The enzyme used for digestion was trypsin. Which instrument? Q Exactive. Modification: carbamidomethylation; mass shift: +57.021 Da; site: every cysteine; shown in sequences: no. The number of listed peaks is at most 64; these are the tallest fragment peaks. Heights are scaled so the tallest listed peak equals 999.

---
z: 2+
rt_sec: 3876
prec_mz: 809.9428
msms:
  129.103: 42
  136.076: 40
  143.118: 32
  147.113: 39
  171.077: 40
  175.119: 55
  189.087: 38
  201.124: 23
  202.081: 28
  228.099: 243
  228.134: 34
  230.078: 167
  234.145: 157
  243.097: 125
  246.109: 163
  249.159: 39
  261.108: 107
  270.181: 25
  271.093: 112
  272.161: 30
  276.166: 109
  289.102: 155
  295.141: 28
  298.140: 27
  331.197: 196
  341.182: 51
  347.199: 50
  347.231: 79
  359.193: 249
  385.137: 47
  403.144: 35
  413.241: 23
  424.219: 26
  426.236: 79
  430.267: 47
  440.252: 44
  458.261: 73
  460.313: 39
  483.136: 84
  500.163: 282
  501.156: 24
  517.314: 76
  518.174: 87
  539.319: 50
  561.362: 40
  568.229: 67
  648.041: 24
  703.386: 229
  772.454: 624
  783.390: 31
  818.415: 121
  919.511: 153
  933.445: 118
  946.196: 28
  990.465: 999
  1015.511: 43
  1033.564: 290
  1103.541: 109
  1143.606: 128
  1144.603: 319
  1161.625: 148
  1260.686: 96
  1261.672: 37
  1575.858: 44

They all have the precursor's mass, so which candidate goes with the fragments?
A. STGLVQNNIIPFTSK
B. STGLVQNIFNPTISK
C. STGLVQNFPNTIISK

STGLVQNFPNTIISK, labeled C. Match counts for b and y ions: 10 for A, 11 for B and 13 for C.

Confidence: 0.99
Fragment assignments: y1-H2O 129.103, y1 147.113, b2-H2O 171.077, b2 189.087, internal-IS 201.124, b3-H2O 228.099, internal-VQ 228.134, y2 234.145, b3 246.109, internal-GLV 270.181, internal-TGL 272.161, a4 331.197, b4-H2O 341.182, y3 347.231, b4 359.193, internal-PNTI 426.236, a5 430.267, b5-H2O 440.252, b5 458.261, y4 460.313, internal-PNTII 539.319, y5 561.362, y7 772.454, y9 1033.564, y10-H2O 1143.606, y10-NH3 1144.603, y10 1161.625, y11 1260.686